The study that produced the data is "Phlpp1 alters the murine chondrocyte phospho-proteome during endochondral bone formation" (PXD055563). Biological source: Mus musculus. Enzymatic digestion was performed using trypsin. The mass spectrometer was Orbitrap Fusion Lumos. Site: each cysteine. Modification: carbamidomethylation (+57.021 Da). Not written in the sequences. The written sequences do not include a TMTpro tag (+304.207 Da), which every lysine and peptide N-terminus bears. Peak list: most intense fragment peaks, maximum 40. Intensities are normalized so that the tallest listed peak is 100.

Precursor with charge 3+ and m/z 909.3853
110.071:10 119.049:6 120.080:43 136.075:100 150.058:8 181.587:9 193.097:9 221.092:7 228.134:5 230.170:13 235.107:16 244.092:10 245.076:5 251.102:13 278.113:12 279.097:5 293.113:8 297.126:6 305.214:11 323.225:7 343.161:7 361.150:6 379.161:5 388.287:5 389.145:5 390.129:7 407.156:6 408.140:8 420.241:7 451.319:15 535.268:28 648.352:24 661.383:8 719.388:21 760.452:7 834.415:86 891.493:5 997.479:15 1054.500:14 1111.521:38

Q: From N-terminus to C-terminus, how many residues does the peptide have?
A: It contains 21 residues.

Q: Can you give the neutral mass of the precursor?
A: That works out to 2725.134 Da: (m/z − 1.00728) × 3.

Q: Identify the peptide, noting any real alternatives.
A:
  DDLADYGGYEGGYVQDYEDFM	99%

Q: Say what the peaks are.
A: [(136.08, "Y immonium"), (834.42, "b5"), (120.08, "F immonium"), (1111.52, "b8"), (535.27, "b2"), (648.35, "b3"), (719.39, "b4"), (997.48, "b6"), (1054.50, "b7"), (251.10, "int DY-28"), (278.11, "int YGG"), (305.21, "tag ion"), (244.09, "int QD"), (193.10, "int YG-28"), (293.11, "int YE"), (408.14, "int DYE"), (150.06, "y1"), (221.09, "int YG"), (420.24, "b1"), (390.13, "int DYE-18"), (343.16, "int VQD"), (297.13, "y2"), (407.16, "int QDY"), (279.10, "int DY"), (228.13, "int VQ"), (245.08, "int ED")]

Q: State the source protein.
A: Eukaryotic translation initiation factor 3 subunit J-A (Eif3j1, Q3UGC7), residues 241 to 261 (not unique: other genes encoding it, 2).

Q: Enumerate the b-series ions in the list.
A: b1, b2, b3, b4, b5, b6, b7 and b8.

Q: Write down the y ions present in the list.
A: y1 and y2.

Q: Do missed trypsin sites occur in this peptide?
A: There are none.